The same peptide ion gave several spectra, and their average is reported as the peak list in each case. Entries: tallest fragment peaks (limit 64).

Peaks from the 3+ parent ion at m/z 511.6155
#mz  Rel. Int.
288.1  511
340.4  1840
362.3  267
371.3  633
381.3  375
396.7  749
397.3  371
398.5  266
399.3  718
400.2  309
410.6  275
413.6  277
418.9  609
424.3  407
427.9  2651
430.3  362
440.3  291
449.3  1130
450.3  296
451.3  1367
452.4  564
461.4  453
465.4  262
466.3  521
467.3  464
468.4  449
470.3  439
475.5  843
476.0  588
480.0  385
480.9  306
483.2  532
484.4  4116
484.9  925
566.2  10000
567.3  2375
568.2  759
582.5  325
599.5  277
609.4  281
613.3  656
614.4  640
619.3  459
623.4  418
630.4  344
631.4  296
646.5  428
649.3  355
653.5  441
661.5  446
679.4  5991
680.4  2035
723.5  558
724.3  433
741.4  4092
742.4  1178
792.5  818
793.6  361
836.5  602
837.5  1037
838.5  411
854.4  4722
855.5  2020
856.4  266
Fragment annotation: 451.3 = y3, 566.2 = y4, 679.4 = y5, 340.4 = y5^2, 792.5 = y6, 613.3 = b5, 741.4 = b6, 854.4 = b7, 427.9 = b7^2, 484.4 = b8^2, 466.3 = b4-H2O, 837.5 = b7-NH3, 475.5 = b8-H2O^2, 452.4 = y3 M+1, 567.3 = y4 M+1, 680.4 = y5 M+1, 742.4 = b6 M+1, 793.6 = y6 M+1, 838.5 = b7-NH3 M+1, 855.5 = b7 M+1
Call: QLIEEQLIDYIR - 99%
Modified residues: none; Formula: C69H113N17O22; Calculated mass: 1531.8246 Da; Protein's organism: Escherichia coli

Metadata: Sample organism: Escherichia coli. Fragmentation method: CID. Low-resolution MS/MS; allow 0.5 m/z on fragment masses.